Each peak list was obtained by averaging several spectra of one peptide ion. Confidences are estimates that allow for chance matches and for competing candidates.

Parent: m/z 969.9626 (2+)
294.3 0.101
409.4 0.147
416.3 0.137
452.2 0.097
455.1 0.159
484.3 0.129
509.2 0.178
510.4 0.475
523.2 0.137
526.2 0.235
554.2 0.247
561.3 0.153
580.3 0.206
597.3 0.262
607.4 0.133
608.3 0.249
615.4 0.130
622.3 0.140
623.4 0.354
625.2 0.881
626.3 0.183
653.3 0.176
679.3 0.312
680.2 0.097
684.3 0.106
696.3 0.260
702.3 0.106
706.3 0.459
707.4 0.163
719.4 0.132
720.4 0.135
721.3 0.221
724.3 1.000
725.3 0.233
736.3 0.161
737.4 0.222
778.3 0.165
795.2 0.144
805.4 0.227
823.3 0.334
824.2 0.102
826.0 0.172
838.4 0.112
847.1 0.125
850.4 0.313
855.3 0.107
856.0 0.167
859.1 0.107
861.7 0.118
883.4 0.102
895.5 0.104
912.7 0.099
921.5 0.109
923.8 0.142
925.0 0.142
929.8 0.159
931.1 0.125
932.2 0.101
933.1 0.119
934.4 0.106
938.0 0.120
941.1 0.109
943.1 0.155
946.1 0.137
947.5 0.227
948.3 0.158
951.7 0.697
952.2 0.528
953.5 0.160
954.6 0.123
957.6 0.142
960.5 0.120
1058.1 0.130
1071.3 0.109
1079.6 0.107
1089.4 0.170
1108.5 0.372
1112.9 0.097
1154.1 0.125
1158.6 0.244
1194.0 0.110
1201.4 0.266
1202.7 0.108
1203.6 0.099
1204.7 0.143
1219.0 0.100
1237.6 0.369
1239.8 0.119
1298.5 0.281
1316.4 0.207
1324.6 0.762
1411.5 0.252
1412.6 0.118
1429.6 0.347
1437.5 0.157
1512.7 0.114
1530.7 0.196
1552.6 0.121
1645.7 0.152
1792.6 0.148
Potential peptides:
1. EVSADLSEEENLLTDFK [very high, 99%]
Modified residues: none
Chemical formula: C83H131N19O34
Explained intensity: 26%
Bond coverage: 11 of 16
Source protein: Receptor-type tyrosine-protein phosphatase zeta (Ptprz1, Q62656)
Residues: 570-586
Order taken from the database: E1-V2, S3-A4, D5-L6, F16-K17
Peak assignments: 294.3 -> y2 | 510.4 -> y4 | 597.3 -> b6-H2O | 615.4 -> b6 | 623.4 -> y5 | 684.3 -> b7-H2O | 702.3 -> b7 | 719.4 -> y6-NH3 or y12²⁺ | 736.3 -> y6 | 850.4 -> y7 | 856.0 -> y15²⁺ | 1089.4 -> b10 | 1108.5 -> y9 | 1237.6 -> y10 | 1298.5 -> b12-H2O | 1324.6 -> y11 | 1429.6 -> b13 | 1512.7 -> b14-H2O | 1530.7 -> b14 | 1552.6 -> y13 | 1645.7 -> b15

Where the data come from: Taxonomy: Rattus norvegicus. Ion dissociation was performed by CID. Fragment masses are of low resolution, good to about 0.5 m/z.